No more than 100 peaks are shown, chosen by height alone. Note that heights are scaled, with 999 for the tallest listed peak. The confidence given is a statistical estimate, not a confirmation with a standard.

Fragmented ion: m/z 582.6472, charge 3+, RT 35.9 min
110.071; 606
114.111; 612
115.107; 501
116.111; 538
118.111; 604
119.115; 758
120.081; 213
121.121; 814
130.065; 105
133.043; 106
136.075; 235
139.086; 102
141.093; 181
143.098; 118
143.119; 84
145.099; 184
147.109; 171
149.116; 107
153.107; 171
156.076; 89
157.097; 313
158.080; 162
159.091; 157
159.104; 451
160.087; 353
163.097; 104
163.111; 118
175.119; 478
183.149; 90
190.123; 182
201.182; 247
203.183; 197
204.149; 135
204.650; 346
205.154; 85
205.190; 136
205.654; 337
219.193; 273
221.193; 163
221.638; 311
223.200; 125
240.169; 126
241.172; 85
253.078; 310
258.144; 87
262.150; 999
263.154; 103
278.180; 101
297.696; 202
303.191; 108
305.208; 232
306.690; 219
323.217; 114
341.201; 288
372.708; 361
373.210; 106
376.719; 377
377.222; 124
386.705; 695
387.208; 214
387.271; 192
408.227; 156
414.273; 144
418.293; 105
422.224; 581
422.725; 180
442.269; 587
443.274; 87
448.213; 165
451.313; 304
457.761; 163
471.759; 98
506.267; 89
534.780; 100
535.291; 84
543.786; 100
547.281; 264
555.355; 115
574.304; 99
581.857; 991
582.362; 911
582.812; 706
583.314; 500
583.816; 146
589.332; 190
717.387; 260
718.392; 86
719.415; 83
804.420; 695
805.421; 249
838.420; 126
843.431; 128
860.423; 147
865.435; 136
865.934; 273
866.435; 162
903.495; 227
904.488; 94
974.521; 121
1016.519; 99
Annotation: 175.119 y1 +R | 262.150 y2 +S | 448.213 y4 +AD | 547.281 y5 +V | 717.387 y7 +GL | 804.420 y8 +S | 903.495 y9 +V | 974.521 y10 +A | 442.269 b1 +(itraq8)-H | 221.638 b1(2+) | 555.355 b2 +I | 278.180 b2(2+) | 306.690 b3(2+) +G | 386.705 b4(2+) +C(cam) | 422.224 b5(2+) +A | 471.759 b6(2+) +V | 543.786 b8(2+) +SG | 506.267 b7-18(2+) | 534.780 b8-18(2+) | 414.273 a1 | 258.144 internal AVS | 110.071 immonium H | 133.043 immonium C(cam) | 114.111 reporter ion | 115.107 reporter ion | 116.111 reporter ion | 118.111 reporter ion | 119.115 reporter ion | 121.121 reporter ion | 263.154 y2 iso1 | 387.208 b4(2+) iso1 | 422.725 b5(2+) iso1 | 443.274 b1 iso1 | 718.392 y7 iso1 | 805.421 y8 iso1
Matches:
- (itraq8)-HIGC(cam)AVSGLVADSR (confidence 0.99)
Elemental formula: C66[13C]7H124N23[15N]O23S | Calculated monoisotopic mass: 1744.9197 Da | Mass error: +0.0 ppm | Organism: Penaeus vannamei | Measured neutral mass: 1744.920 Da

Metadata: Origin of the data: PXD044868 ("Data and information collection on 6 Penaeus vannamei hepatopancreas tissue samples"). The origin of the sample is Penaeus vannamei. Conditions of this sample: material: hepatopancreas; treatment: white spot syndrome virus infection; time: 12 h post infection. The digest was prepared with trypsin. Spectra were acquired on Q Exactive HF.